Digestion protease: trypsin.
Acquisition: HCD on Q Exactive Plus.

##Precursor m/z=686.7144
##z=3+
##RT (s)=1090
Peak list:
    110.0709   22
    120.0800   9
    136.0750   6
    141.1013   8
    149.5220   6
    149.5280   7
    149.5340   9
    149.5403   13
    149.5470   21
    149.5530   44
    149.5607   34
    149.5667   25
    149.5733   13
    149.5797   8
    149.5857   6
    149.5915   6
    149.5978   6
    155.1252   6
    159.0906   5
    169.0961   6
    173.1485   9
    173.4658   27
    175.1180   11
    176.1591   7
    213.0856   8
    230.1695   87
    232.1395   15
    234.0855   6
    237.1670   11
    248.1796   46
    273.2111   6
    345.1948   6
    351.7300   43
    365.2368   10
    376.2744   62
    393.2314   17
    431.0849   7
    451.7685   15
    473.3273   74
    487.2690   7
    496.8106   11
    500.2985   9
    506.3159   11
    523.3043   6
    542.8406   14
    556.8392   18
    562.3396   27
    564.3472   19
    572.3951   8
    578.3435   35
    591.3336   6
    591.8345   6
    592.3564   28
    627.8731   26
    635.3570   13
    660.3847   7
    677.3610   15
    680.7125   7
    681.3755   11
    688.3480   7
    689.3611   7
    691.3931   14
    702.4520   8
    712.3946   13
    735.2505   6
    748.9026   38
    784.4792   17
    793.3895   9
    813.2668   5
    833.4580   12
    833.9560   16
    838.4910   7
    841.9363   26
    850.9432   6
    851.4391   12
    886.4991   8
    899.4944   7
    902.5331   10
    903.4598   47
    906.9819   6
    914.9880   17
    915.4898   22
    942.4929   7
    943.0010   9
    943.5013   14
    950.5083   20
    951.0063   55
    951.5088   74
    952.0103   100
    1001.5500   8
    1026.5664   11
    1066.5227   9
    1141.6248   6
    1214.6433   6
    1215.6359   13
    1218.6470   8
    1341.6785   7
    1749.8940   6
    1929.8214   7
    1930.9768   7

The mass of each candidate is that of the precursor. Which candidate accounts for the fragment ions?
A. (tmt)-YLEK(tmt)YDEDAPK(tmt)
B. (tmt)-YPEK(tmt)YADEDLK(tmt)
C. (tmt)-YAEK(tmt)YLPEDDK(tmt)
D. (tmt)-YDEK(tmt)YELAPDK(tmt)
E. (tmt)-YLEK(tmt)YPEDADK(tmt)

The answer is E. Totals of matched b and y ions: 13 for A, 4 for B, 4 for C, 4 for D and 15 for E.

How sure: 99%
Matched peaks: 376.2744 (y1), 562.3396 (y3), 677.3610 (y4), 903.4598 (y6), 1066.5227 (y7), 712.3946 (y8++), 833.4580 (y10++), 393.2314 (b1), 506.3159 (b2), 635.3570 (b3), 496.8106 (b4++), 578.3435 (b5++), 691.3931 (b7++), 748.9026 (b8++), 841.9363 (b10++), 365.2368 (a1), 680.7125 (p-H2O+++), 136.0750 (Imm-Y), 230.1695 (intact tag), 833.9560 (y10++ isotope)
Further peaks fit a co-eluting peptide: (tmt)-AADTTPLLEGR (2+, m/z 686.89): 175.1180 (y1), 232.1395 (y2), 487.2690 (b3), 689.3611 (b5), 886.4991 (y8), 1141.6248 (b9)